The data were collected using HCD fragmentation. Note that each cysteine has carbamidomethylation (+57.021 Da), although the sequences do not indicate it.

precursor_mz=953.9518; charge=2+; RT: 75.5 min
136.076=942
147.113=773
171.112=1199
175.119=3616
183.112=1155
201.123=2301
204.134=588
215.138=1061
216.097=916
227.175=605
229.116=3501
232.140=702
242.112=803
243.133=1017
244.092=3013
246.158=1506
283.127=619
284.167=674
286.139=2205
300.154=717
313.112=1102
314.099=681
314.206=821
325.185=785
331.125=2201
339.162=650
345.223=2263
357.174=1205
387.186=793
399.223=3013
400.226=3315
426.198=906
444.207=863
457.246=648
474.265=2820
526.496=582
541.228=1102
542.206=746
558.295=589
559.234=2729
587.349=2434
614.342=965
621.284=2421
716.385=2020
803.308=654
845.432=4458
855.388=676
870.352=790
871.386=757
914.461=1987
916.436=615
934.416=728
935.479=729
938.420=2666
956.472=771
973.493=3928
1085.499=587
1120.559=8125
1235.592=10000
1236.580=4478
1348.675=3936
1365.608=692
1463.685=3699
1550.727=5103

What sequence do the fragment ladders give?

Precursor m/z 953.9518, charge 2+, neutral mass 1905.889 Da.

y-ion ladder, read starting at the C-terminus, from H2O plus a proton (19.018):
y1 175.119: +156.101 = R
y2 246.158: +71.039 = A
y3 345.223: +99.065 = V
y4 474.265: +129.042 = E
y5 587.349: +113.084 = L/I
y6 716.385: +129.036 = E
y7 845.432: +129.047 = E
y8 973.493: +128.061 = Q
y9 1120.559: +147.066 = F
y10 1235.592: +115.033 = D
y11 1348.675: +113.083 = L/I
y12 1463.685: +115.010 = D
y13 1550.727: +87.042 = S
Subtracting the last y ion from MH+: 356.17 = a stretch of undetermined residues

The b series goes from the N-terminus, and its starting value is a proton (1.007):
b2 229.116: +228.109 = a mass that would fit D + L/I, or E + V, or M + P
b3 357.174: +128.058 = Q
b4 444.207: +87.033 = S
b5 559.234: +115.027 = D
b ion 934.416: +375.182 = a stretch of undetermined residues

These singly charged ions give only part of the sequence: [gap 228.109]QSDLDFQEELEVAR. L stands for leucine or isoleucine, which have the same mass.

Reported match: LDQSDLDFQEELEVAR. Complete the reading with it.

The gap of 228.109 is LD, calculated 228.111.
The peptide's calculated mass is 1905.896 Da.

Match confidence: 99%
Assignments: y1 = 175.119 | y2 = 246.158 | y3 = 345.223 | y4 = 474.265 | y5 = 587.349 | y6 = 716.385 | y7 = 845.432 | y8 = 973.493 | y9 = 1120.559 | y10 = 1235.592 | y11 = 1348.675 | y12 = 1463.685 | y13 = 1550.727 | b2 = 229.116 | b3 = 357.174 | b4 = 444.207 | b5 = 559.234 | b8 = 934.416 | y8-NH3 = 956.472 | b3-H2O = 339.162 | b4-H2O = 426.198 | b5-H2O = 541.228 | b5-NH3 = 542.206 | a2 = 201.123 | int. VA = 171.112 | int. EL-CO = 215.138 | int. QS = 216.097 | int. EL = 243.133 | int. DQ = 244.092 | int. EVA = 300.154 | int. DQS-H2O = 313.112 | int. DQS = 331.125